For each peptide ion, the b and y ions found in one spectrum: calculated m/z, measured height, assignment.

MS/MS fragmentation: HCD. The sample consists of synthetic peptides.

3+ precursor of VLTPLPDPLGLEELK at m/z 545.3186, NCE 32
147.113: 40 = y1 | 213.160: 10 = b2 | 260.197: 100 = y2 | 316.187: 10 = y5(2+) | 389.239: 40 = y3 | 449.766: 150 = y8(2+)
518.282: 110 = y4 | 524.344: 10 = b5 | 631.366: 80 = y5 | 688.388: 1000 = y6 | 736.424: 10 = b7 | 801.472: 130 = y7
833.477: 10 = b8 | 898.524: 80 = y8 | 1110.604: 10 = y10

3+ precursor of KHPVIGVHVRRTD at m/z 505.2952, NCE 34
134.045: 20 = y1 | 266.161: 60 = b2 | 470.260: 10 = y8(2+) | 526.802: 30 = y9(2+) | 576.336: 40 = y10(2+) | 624.862: 1000 = y11(2+)
693.392: 40 = y12(2+)

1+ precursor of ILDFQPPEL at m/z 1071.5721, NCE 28
342.202: 40 = b3 | 358.197: 70 = y3 | 455.250: 1000 = y4 | 489.271: 20 = b4 | 617.329: 30 = b5 | 714.382: 20 = b6

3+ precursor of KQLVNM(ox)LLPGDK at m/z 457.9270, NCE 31
147.113: 70 = y1 | 208.611: 50 = y4(2+) | 257.161: 10 = b2 | 262.140: 90 = y2 | 292.182: 50 = b5(2+) | 319.161: 140 = y3
365.699: 230 = b6(2+) | 370.245: 50 = b3 | 416.214: 1000 = y4 | 469.313: 70 = b4 | 529.298: 210 = y5 | 583.356: 200 = b5
642.382: 70 = y6 | 730.392: 150 = b6 | 843.476: 80 = b7

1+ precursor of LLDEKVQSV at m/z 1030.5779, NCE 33
227.175: 200 = b2 | 333.177: 40 = y3 | 342.202: 510 = b3 | 471.245: 440 = b4 | 560.340: 150 = y5 | 599.340: 280 = b5
689.383: 80 = y6 | 698.408: 1000 = b6 | 804.410: 40 = y7 | 826.467: 220 = b7 | 913.499: 80 = b8

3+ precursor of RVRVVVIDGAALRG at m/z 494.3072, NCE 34
206.643: 120 = b3(2+) | 232.140: 30 = y2 | 256.177: 40 = b2 | 305.711: 100 = b5(2+) | 345.224: 40 = y3 | 355.245: 140 = b6(2+)
411.787: 70 = b7(2+) | 416.262: 90 = y4 | 469.301: 1000 = b8(2+) | 487.299: 100 = y5 | 497.811: 70 = b9(2+) | 533.330: 260 = b10(2+)
544.320: 790 = y6 | 568.849: 390 = b11(2+) | 625.391: 100 = b12(2+) | 659.347: 560 = y7 | 662.907: 40 = y13(2+) | 772.431: 200 = y8
871.500: 70 = y9 | 970.568: 50 = y10 | 1069.636: 40 = y11

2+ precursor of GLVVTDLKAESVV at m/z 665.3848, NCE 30
118.086: 170 = y1 | 171.113: 410 = b2 | 217.155: 140 = y2 | 270.181: 1000 = b3 | 304.187: 20 = y3 | 369.250: 150 = b4
470.297: 60 = b5 | 557.311: 70 = b11(2+) | 585.324: 40 = b6 | 632.361: 110 = y6 | 698.408: 90 = b7 | 745.445: 90 = y7
860.472: 150 = y8 | 897.540: 70 = b9 | 961.520: 420 = y9 | 1026.583: 100 = b10 | 1060.589: 260 = y10 | 1113.615: 220 = b11
1159.657: 40 = y11 | 1212.683: 30 = b12

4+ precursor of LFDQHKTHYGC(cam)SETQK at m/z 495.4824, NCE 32
147.113: 160 = y1 | 261.160: 40 = b2 | 275.171: 30 = y2 | 376.219: 100 = y3 | 376.666: 20 = y6(2+) | 486.708: 50 = y8(2+)
492.561: 60 = y12(3+) | 504.257: 40 = b8(2+) | 505.262: 30 = y4 | 535.248: 70 = y13(3+) | 555.238: 40 = y9(2+) | 568.919: 10 = b14(3+)
573.590: 370 = y14(3+) | 592.294: 100 = y5 | 605.761: 60 = y10(2+) | 611.606: 10 = b15(3+) | 614.299: 20 = b10(2+) | 622.613: 1000 = y15(3+)
669.809: 110 = y11(2+) | 694.314: 30 = b11(2+) | 737.830: 20 = b12(2+) | 738.338: 150 = y12(2+) | 752.324: 70 = y6 | 802.368: 60 = y13(2+)
809.346: 200 = y7 | 852.875: 10 = b14(2+) | 859.881: 30 = y14(2+) | 972.409: 100 = y8 | 1210.516: 20 = y10

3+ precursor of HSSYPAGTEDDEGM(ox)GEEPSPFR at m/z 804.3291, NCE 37
175.119: 220 = y1 | 225.098: 290 = b2 | 302.166: 70 = y5(2+) | 312.130: 70 = b3 | 322.187: 40 = y2 | 419.240: 320 = y3
475.194: 320 = b4 | 506.272: 140 = y4 | 572.246: 40 = b5 | 603.325: 1000 = y5 | 643.283: 130 = b6 | 700.305: 60 = b7
732.367: 250 = y6 | 801.353: 40 = b8 | 861.410: 80 = y7 | 918.432: 450 = y8 | 930.395: 30 = b9 | 1045.422: 50 = b10
1122.488: 50 = y10 | 1160.449: 60 = b11 | 1289.492: 30 = b12 | 1346.513: 40 = b13